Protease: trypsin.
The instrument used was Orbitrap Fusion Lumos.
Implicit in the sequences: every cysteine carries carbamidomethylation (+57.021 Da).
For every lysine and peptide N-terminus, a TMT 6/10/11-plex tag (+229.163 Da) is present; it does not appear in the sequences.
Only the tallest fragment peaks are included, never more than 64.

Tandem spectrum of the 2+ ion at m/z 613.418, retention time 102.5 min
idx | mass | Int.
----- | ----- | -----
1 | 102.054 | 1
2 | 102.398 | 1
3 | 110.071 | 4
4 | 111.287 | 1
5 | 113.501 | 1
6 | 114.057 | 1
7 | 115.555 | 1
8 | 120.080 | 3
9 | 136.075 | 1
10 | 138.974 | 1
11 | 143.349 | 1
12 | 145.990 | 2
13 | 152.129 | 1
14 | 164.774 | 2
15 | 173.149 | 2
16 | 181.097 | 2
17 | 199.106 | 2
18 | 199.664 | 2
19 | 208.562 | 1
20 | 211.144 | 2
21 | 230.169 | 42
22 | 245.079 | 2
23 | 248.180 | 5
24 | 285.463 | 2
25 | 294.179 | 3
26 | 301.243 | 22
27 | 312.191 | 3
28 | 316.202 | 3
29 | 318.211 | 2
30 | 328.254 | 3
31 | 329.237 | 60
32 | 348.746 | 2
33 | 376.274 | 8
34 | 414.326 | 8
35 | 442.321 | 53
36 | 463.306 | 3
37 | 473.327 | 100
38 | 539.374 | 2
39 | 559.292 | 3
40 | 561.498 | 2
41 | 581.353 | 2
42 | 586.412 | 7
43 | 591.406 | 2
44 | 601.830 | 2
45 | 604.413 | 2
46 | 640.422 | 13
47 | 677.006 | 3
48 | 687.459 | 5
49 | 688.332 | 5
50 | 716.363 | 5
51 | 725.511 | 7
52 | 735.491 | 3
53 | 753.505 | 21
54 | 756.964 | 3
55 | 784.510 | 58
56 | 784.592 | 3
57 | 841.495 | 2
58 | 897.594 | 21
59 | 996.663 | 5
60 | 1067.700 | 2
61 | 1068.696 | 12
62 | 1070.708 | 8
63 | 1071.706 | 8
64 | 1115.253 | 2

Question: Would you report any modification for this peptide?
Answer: Modifications to report: none.

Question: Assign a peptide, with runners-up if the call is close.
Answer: {"VLPTIPK": 0.99}

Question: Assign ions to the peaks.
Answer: 376.274 -> y1, 473.327 -> y2, 586.412 -> y3, 687.459 -> y4, 784.510 -> y5, 897.594 -> y6, 329.237 -> b1, 442.321 -> b2, 539.374 -> b3, 640.422 -> b4, 753.505 -> b5, 735.491 -> b5-18, 301.243 -> a1, 414.326 -> a2, 725.511 -> a5, 604.413 -> precursor-18(2+), 181.097 -> int. PT-18, 199.106 -> int. PT, 211.144 -> int. LP, 294.179 -> int. LPT-18, 312.191 -> int. LPT, 230.169 -> intact tag

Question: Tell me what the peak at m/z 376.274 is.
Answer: You are looking at y1 at m/z 376.274, which corresponds to the last residue (K), charge 1+.

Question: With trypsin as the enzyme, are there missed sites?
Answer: None present.

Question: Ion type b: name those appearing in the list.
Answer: b1, b2, b3, b4 and b5.